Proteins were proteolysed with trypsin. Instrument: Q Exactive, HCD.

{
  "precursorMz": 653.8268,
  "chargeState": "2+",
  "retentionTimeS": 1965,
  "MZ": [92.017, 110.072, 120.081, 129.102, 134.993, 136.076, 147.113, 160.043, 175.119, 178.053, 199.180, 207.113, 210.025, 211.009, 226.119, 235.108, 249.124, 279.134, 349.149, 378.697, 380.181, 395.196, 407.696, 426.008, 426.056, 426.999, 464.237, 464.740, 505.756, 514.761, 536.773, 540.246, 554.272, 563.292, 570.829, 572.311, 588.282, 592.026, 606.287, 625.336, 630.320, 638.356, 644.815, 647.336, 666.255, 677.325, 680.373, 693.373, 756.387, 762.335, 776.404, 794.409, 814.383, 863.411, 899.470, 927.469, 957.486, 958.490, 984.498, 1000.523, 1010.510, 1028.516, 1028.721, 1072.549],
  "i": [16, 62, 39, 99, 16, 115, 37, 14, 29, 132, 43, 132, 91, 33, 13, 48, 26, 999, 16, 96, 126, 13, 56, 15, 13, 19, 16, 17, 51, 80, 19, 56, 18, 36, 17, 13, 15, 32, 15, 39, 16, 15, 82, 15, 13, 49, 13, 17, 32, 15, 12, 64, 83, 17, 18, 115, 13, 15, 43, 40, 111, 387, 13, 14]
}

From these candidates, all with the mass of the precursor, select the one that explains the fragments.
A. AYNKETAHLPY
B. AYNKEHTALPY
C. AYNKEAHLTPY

Result: C, AYNKEAHLTPY. The number of matched b and y ions is 10 for A, 10 for B and 17 for C.

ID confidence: confident
Fragment matches: [(279.134, "y2"), (380.181, "y3"), (630.320, "y5"), (958.490, "y8"), (1072.549, "y9"), (536.773, "y9++"), (235.108, "b2"), (349.149, "b3"), (606.287, "b5"), (677.325, "b6"), (814.383, "b7"), (407.696, "b7++"), (927.469, "b8"), (464.237, "b8++"), (1028.516, "b9"), (514.761, "b9++"), (563.292, "b10++"), (588.282, "b5-H2O"), (1010.510, "b9-H2O"), (505.756, "b9-H2O++"), (207.113, "a2"), (899.470, "a8"), (1000.523, "a9"), (644.815, "precursor-H2O++"), (110.072, "Imm-H"), (136.076, "Imm-Y"), (464.740, "b8++ M+1")]